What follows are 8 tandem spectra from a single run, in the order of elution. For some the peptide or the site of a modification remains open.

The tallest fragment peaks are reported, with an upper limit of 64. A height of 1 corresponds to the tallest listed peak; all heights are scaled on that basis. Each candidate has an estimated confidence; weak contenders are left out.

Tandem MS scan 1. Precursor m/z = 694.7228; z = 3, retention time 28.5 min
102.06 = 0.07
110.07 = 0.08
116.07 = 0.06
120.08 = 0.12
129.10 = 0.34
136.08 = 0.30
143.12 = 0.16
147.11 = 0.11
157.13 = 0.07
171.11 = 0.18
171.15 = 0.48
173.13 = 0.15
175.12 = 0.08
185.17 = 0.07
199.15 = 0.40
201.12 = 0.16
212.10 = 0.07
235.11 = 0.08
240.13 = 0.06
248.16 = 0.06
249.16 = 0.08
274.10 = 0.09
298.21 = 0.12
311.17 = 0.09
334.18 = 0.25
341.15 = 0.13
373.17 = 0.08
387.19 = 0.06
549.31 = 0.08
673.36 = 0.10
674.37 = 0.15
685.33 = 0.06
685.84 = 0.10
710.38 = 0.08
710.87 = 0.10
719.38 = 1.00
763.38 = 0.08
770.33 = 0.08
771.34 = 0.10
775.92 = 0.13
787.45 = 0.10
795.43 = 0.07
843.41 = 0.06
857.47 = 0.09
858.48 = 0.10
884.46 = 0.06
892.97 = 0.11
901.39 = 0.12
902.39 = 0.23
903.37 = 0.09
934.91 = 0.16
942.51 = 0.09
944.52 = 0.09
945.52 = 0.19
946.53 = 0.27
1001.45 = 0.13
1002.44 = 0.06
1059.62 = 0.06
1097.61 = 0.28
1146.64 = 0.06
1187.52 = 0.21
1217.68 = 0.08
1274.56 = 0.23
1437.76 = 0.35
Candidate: VVVAYIPNEPPRW(+15.99)PSLTK
Estimated probability: 25%
Other contenders: none
What each peak is: 147.11 is y1, 248.16 is y2, 1097.61 is y9, 549.31 is y9 2+, 1437.76 is y12, 719.38 is y12 2+, 775.92 is y13 2+, 892.97 is y15 2+, 942.51 is y16 2+, 199.15 is b2, 298.21 is b3, 129.10 is y1-H2O, 116.07 is y2-NH3 2+, 710.38 is y12-H2O 2+, 710.87 is y12-NH3 2+, 884.46 is y15-NH3 2+, 171.15 is a2, 143.12 is internal VA-CO, 171.11 is internal VA, 173.13 is internal SL-CO, 201.12 is internal SL, 212.10 is internal PN, 235.11 is internal AY, 334.18 is internal VAY, 341.15 is internal PNE, 102.06 is Imm-E, 136.08 is Imm-Y

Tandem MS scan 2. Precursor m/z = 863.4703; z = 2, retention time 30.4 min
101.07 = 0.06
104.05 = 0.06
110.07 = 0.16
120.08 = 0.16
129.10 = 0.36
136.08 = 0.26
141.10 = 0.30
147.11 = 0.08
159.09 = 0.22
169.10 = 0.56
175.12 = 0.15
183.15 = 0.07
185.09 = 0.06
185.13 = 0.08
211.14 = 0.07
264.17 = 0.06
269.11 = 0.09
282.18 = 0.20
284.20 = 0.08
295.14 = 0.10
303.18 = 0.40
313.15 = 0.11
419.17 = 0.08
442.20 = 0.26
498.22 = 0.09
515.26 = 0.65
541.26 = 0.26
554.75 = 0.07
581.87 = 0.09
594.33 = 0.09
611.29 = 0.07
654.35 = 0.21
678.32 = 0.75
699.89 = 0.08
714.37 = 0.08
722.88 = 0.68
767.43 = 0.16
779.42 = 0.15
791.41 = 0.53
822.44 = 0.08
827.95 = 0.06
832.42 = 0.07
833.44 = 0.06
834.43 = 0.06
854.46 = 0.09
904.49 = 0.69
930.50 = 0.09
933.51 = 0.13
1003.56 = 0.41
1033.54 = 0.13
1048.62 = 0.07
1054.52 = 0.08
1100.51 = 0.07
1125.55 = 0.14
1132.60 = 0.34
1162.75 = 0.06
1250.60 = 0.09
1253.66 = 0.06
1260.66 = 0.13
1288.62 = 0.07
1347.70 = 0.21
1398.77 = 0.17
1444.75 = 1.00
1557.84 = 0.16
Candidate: APLPSQEVLLYPDGAR
Estimated probability: 99%
Other contenders: none
Explained intensity: 74% | Backbone bonds with an ion: 13 of 15 | Cleavage: one end was not made by the enzyme
What each peak is: 175.12 is y1, 303.18 is y3, 515.26 is y5, 678.32 is y6, 791.41 is y7, 904.49 is y8, 1003.56 is y9, 1132.60 is y10, 1260.66 is y11, 1347.70 is y12, 1444.75 is y13, 722.88 is y13 2+, 1557.84 is y14, 779.42 is y14 2+, 827.95 is y15 2+, 169.10 is b2, 282.18 is b3, 594.33 is b6, 822.44 is b8, 714.37 is y13-NH3 2+, 264.17 is b3-H2O, 141.10 is a2, 854.46 is prec-H2O 2+, 183.15 is internal PL-CO, 185.09 is internal PS, 211.14 is internal PL, 295.14 is internal PSQ-H2O, 313.15 is internal PSQ, 442.20 is internal PSQE, 541.26 is internal PSQEV, 654.35 is internal PSQEVL, 101.07 is Imm-Q, 136.08 is Imm-Y

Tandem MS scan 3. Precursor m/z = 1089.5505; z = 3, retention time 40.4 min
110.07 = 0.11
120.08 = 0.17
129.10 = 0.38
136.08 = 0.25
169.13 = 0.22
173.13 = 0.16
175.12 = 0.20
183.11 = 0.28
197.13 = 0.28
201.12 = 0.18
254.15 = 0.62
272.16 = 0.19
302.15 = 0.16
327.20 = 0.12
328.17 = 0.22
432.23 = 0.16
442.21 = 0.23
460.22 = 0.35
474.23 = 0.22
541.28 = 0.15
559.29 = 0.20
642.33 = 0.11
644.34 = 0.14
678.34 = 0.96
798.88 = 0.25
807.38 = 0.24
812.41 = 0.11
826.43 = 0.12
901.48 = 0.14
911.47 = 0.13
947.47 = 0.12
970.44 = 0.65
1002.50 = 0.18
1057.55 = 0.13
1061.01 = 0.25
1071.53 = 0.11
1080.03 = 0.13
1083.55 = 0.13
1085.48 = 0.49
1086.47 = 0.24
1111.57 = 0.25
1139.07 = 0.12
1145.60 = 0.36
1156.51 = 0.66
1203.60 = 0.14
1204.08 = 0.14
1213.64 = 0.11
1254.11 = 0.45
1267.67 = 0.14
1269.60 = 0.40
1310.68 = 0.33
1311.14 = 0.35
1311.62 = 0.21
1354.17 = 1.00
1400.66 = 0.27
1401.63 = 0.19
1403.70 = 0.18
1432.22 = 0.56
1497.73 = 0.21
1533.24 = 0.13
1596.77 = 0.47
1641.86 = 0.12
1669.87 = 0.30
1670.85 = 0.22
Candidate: VTAMGVSITERPPSGSVPVMLADYEPGYWR as its M+1 isotope
Estimated probability: 99%
Other contenders: none
Explained intensity: 68% | Backbone bonds with an ion: 16 of 29
What each peak is: 175.12 is y1, 678.34 is y5, 807.38 is y6, 970.44 is y7, 1085.48 is y8, 1156.51 is y9, 1269.60 is y10, 1596.77 is y13, 798.88 is y13 2+, 1061.01 is y19 2+, 1139.07 is y20 2+, 1254.11 is y22 2+, 1354.17 is y24 2+, 1403.70 is y25 2+, 1432.22 is y26 2+, 1497.73 is y27 2+, 1533.24 is y28 2+, 201.12 is b2, 272.16 is b3, 460.22 is b5, 559.29 is b6, 1145.60 is b11, 1669.87 is b17, 183.11 is b2-H2O, 254.15 is b3-H2O, 442.21 is b5-H2O, 541.28 is b6-H2O, 826.43 is b17-H2O 2+, 173.13 is a2, 169.13 is internal VP-CO, 197.13 is internal VP, 328.17 is internal PVM, 136.08 is Imm-Y

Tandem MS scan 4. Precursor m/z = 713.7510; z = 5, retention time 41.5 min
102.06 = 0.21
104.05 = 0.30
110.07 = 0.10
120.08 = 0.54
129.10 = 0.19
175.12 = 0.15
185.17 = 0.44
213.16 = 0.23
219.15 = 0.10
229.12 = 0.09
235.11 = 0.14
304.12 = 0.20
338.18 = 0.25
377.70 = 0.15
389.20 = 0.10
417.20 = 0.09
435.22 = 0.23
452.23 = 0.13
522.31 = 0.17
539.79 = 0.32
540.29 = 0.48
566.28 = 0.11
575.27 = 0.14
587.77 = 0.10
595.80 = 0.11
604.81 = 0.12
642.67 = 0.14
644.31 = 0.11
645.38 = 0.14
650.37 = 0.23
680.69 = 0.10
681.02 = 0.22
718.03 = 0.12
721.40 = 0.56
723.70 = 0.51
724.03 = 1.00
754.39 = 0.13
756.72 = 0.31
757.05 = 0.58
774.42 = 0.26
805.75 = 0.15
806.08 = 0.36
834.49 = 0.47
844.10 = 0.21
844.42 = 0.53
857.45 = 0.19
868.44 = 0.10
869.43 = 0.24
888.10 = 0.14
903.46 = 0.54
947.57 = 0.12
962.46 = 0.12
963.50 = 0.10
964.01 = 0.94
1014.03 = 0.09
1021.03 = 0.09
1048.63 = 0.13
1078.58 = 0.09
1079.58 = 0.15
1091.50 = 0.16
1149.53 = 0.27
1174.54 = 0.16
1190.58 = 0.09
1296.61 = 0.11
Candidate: TVHPPLEEMDFVEDYARDLVEPLN(+0.98)GAKEGHR
Estimated probability: 98%
Other contenders: none
Explained intensity: 59% | Backbone bonds with an ion: 15 of 30
What each peak is: 175.12 is y1, 754.39 is y7, 377.70 is y7 2+, 869.43 is y8, 435.22 is y8 2+, 1079.58 is y10, 540.29 is y10 2+, 604.81 is y11 2+, 963.50 is y17 2+, 642.67 is y17 3+, 1021.03 is y18 2+, 681.02 is y18 3+, 724.03 is y19 3+, 757.05 is y20 3+, 806.08 is y21 3+, 844.42 is y22 3+, 888.10 is y23 3+, 338.18 is b3, 645.38 is b6, 774.42 is b7, 903.46 is b8, 452.23 is b8 2+, 1149.53 is b10, 575.27 is b10 2+, 1296.61 is b11, 1190.58 is y11-H2O, 595.80 is y11-H2O 2+, 185.17 is internal LV-CO, 213.16 is internal LV, 229.12 is internal VE, 235.11 is internal YA, 102.06 is Imm-E, 104.05 is Imm-M, 110.07 is Imm-H, 120.08 is Imm-F

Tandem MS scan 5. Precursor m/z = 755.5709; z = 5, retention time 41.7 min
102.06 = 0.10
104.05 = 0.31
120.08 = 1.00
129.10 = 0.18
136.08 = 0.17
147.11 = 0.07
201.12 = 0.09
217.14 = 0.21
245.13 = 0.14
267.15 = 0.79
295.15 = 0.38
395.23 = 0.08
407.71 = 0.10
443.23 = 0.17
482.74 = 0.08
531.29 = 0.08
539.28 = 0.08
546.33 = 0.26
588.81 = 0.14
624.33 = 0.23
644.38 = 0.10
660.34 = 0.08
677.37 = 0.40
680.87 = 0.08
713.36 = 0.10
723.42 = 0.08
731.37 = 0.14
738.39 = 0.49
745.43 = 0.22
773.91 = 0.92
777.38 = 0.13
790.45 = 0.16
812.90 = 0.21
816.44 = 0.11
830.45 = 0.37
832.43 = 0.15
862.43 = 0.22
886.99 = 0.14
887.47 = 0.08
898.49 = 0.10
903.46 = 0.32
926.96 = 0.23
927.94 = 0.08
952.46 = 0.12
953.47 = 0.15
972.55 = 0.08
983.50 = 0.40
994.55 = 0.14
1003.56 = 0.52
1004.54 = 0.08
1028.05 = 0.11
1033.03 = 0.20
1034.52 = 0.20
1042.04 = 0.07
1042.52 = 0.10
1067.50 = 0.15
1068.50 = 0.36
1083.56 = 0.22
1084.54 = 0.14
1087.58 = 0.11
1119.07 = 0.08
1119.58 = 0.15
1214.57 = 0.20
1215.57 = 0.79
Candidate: ARTTETATAMEQMNATVLEVAQSAGHAAENAENARK as its M+1 isotope
Estimated probability: 80%
Other contenders: ARTTETATAMEQMN(+0.98)ATVLEVAQSAGHAAENAENARK (5%)
What each peak is under the best match: 147.11 is y1, 713.36 is y14 2+, 777.38 is y15 2+, 812.90 is y16 2+, 862.43 is y17 2+, 926.96 is y18 2+, 983.50 is y19 2+, 1033.03 is y20 2+, 1083.56 is y21 2+, 1119.07 is y22 2+, 660.34 is b6, 731.37 is b7, 832.43 is b8, 903.46 is b9, 129.10 is y1-H2O, 407.71 is b8-H2O 2+, 443.23 is b9-H2O 2+, 952.46 is b18-NH3 2+, 102.06 is Imm-E, 104.05 is Imm-M, 1119.58 is y22 2+ iso1

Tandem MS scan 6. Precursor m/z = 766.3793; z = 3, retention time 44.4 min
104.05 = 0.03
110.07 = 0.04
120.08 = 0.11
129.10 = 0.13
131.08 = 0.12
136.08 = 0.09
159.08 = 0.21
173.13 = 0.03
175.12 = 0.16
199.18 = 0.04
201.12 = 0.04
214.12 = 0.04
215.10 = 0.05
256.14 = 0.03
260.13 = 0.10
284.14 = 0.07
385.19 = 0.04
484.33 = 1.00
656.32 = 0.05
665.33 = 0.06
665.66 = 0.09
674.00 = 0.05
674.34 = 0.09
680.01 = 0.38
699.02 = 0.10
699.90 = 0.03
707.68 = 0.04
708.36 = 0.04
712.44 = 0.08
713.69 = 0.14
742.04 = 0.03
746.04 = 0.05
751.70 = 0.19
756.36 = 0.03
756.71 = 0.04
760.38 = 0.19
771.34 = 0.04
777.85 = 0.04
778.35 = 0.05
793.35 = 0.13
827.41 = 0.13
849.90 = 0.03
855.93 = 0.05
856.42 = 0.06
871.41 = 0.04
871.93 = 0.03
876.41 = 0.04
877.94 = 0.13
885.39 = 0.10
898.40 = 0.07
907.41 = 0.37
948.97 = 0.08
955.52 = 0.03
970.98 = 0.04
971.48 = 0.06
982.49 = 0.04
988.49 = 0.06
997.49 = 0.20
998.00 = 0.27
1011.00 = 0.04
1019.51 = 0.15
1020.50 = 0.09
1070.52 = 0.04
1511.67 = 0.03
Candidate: SATPWTPLSISYGADLDPVIR with a calcium ion in place of two protons (+37.947 Da) (unlocalised)
Estimated probability: 40%
Other contenders: none
What each peak is: 175.12 is y1, 484.33 is y4, 712.44 is y6, 827.41 is y15 2+, 877.94 is y16 2+, 970.98 is y17 2+, 1019.51 is y18 2+, 680.01 is y18 3+, 713.69 is y19 3+, 159.08 is b2, 260.13 is b3, 131.08 is a2, 760.38 is prec-H2O 3+, 385.19 is internal TPW, 136.08 is Imm-Y, 971.48 is y17 2+ iso1

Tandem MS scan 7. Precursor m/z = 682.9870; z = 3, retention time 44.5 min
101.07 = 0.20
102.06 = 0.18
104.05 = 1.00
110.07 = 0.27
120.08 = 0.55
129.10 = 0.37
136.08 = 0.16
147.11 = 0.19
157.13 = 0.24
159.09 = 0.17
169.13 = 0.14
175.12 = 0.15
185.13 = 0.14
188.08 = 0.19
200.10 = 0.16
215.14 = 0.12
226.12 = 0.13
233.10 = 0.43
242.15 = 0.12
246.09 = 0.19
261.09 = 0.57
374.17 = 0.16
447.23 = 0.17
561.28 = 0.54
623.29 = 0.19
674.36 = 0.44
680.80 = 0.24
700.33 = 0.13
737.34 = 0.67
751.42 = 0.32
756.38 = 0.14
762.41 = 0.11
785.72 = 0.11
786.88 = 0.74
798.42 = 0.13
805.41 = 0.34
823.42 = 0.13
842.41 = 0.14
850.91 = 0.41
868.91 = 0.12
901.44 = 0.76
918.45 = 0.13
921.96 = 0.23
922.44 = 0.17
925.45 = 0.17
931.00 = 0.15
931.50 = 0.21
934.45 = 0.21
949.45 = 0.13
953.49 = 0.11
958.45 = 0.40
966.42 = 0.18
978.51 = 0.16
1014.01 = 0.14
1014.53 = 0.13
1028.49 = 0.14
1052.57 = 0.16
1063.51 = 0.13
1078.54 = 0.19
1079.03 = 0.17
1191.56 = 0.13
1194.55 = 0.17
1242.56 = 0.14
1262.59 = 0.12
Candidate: MNTQVIDAAFEMINSGQR + a sodium ion in place of a proton (+21.982 Da) (site open)
Estimated probability: 75%
Other contenders: MNTQVLDAAFEMINSGQR and a sodium ion in place of a proton (+21.982 Da), position not fixed by the fragments (15%)
What each peak is under the best match: 175.12 is y1, 447.23 is y4, 561.28 is y5, 674.36 is y6, 805.41 is y7, 934.45 is y8, 680.80 is y12 2+, 737.34 is y13 2+, 786.88 is y14 2+, 850.91 is y15 2+, 901.44 is y16 2+, 958.45 is y17 2+, 246.09 is b2, 966.42 is b9, 1242.56 is b11, 1063.51 is y9-H2O, 842.41 is y15-NH3 2+, 949.45 is y17-H2O 2+, 233.10 is internal EM-CO, 261.09 is internal EM, 374.17 is internal EMI, 101.07 is Imm-Q, 102.06 is Imm-E, 104.05 is Imm-M, 120.08 is Imm-F

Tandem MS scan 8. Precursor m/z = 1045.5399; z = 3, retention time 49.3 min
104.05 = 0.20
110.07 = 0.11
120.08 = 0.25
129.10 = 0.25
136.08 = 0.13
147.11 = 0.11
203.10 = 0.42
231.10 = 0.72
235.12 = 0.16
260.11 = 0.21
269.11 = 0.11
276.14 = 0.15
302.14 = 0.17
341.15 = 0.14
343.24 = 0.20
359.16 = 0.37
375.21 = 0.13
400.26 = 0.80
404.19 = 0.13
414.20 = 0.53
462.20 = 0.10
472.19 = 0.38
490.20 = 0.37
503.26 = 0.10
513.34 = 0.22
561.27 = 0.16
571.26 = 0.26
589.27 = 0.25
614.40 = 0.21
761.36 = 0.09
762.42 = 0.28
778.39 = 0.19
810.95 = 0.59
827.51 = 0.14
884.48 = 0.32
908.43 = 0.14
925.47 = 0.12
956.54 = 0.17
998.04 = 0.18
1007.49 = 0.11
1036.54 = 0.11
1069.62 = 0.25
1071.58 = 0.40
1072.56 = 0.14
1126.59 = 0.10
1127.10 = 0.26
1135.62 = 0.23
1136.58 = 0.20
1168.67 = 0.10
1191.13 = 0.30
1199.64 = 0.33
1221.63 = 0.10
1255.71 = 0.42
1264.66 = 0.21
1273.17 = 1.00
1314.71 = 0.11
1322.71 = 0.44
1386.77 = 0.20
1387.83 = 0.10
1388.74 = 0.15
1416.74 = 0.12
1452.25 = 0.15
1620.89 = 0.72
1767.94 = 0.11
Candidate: TEAGMVFQQFNLFPHMSVLENVTIGPVK as its M+1 isotope
Estimated probability: 99%
Other contenders: none
Explained intensity: 81% | Backbone bonds with an ion: 20 of 27
What each peak is: 147.11 is y1, 343.24 is y3, 400.26 is y4, 513.34 is y5, 827.51 is y8, 956.54 is y9, 1069.62 is y10, 1386.77 is y13, 762.42 is y14 2+, 1620.89 is y15, 810.95 is y15 2+, 1767.94 is y16, 884.48 is y16 2+, 998.04 is y18 2+, 1071.58 is y19 2+, 1135.62 is y20 2+, 1199.64 is y21 2+, 1273.17 is y22 2+, 1322.71 is y23 2+, 1416.74 is y25 2+, 1452.25 is y26 2+, 231.10 is b2, 302.14 is b3, 359.16 is b4, 490.20 is b5, 589.27 is b6, 129.10 is y1-H2O, 1126.59 is y20-H2O 2+, 1127.10 is y20-NH3 2+, 1191.13 is y21-NH3 2+, 1264.66 is y22-NH3 2+, 341.15 is b4-H2O, 472.19 is b5-H2O, 571.26 is b6-H2O, 203.10 is a2, 462.20 is a5, 561.27 is a6, 235.12 is internal PH, 260.11 is internal AGM, 276.14 is internal FQ, 375.21 is internal VFQ, 404.19 is internal FQQ, 503.26 is internal VFQQ, 104.05 is Imm-M, 110.07 is Imm-H, 120.08 is Imm-F

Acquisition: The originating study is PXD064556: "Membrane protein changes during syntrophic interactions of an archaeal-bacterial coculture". Organisms in this study: Nitratidesulfovibrio vulgaris str. Hildenborough and Methanococcus maripaludis S2. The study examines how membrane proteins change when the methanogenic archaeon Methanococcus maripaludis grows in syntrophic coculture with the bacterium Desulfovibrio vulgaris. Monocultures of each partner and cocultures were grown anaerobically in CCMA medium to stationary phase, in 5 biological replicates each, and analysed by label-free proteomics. Sample details: material: whole cells; medium: CCMA medium, anaerobic, 37 °C; time: stationary phase. Enzymatic digestion was performed using trypsin. Instrument used: Orbitrap Exploris 480. Fragmentation used: HCD.